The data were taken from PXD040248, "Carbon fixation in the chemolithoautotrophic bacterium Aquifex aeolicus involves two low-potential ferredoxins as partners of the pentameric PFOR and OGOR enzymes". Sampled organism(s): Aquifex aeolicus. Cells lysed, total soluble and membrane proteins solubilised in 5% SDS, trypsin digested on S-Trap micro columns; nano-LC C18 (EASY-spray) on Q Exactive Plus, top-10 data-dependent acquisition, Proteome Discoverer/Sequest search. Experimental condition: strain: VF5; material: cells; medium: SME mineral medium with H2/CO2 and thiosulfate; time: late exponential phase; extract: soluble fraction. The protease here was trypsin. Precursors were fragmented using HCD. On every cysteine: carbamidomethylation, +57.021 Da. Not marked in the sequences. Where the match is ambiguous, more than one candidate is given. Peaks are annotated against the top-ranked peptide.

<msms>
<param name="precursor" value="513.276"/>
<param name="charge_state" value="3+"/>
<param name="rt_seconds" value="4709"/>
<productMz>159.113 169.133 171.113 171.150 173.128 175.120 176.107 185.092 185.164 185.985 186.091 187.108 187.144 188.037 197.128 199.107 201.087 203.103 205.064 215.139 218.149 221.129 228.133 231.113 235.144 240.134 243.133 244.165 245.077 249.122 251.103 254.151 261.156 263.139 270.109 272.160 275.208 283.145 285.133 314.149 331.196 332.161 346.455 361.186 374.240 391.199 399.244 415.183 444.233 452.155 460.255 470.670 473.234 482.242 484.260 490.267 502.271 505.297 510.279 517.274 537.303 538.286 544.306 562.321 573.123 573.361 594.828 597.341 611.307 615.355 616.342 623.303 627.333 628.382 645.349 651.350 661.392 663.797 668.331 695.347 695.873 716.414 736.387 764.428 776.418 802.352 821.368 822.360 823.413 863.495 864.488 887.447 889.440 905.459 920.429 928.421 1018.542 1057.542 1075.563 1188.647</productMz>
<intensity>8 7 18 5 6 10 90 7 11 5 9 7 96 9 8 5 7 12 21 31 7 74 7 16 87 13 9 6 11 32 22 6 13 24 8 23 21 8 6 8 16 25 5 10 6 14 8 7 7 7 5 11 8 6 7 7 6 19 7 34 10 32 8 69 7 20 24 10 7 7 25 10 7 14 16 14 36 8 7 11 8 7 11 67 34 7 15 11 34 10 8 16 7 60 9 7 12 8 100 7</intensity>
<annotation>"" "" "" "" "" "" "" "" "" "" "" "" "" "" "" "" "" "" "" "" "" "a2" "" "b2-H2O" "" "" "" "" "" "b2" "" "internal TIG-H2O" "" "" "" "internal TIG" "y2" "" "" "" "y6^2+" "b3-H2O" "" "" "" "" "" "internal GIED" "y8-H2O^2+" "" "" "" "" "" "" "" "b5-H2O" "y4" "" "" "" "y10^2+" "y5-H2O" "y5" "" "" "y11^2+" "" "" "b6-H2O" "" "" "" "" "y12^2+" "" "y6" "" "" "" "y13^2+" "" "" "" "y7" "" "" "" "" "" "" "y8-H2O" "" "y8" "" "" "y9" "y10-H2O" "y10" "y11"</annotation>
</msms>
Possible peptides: {"FTTIGIEDVGTEKK": "confident"}
PTMs: none | Molecular formula: C68H112N16O24 | Monoisotopic mass: 1536.8035 Da | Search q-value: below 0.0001 | Taxon: Aquifex aeolicus
Likely co-fragmented peptide: YVINYLNK (2+, m/z 513.79): y2 261.16, b2 263.14, y3 374.24, b4 490.27, y4 537.30, y5 651.35, y6 764.43, y7 863.50